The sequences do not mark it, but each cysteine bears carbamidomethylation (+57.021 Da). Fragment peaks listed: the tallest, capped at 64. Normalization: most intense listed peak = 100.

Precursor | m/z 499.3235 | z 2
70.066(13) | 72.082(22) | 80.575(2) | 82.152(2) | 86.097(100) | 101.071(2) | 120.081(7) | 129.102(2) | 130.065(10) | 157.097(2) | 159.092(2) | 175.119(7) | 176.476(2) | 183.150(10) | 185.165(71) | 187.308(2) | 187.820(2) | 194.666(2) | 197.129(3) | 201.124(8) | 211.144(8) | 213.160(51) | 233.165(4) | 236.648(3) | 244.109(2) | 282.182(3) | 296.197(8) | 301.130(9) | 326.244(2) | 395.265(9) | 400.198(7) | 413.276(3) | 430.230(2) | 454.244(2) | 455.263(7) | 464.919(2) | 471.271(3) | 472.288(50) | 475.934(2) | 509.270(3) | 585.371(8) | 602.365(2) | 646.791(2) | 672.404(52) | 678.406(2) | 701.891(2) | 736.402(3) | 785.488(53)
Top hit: LVISIPVTR - 99%
Chemical formula: C46H84N12O12 | Mass error: -0.7 ppm | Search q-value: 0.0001 | Protein: Slr1100 protein (slr1100, P72744) | Residues: 87-95 | Precursor neutral mass: 996.632 Da
Peaks accounted for:
imm. P	70.066
imm. V	72.082
imm. L/I	86.097
y1	175.119
IP-CO internal	183.150
a2	185.165
PV internal	197.129
IS internal	201.124
IP internal	211.144
b2	213.160
y4++	236.648
b3	326.244
b4-H2O	395.265
b4	413.276
y4-NH3	455.263
y4	472.288
y5	585.371
y6	672.404
y7	785.488

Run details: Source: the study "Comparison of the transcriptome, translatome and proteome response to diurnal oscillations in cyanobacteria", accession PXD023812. Sample organism: Synechocystis sp. PCC 6803 substr. GT-I. Sample details: strain: PCC 6803 substrain GT-I; material: cells; medium: BG-11; setting: turbidostat photobioreactor, artificial day-night light regime, 7% CO2. Enzymatic digestion was performed using trypsin. The peptide ions were fragmented by HCD; the mass spectrometer was Q Exactive HF.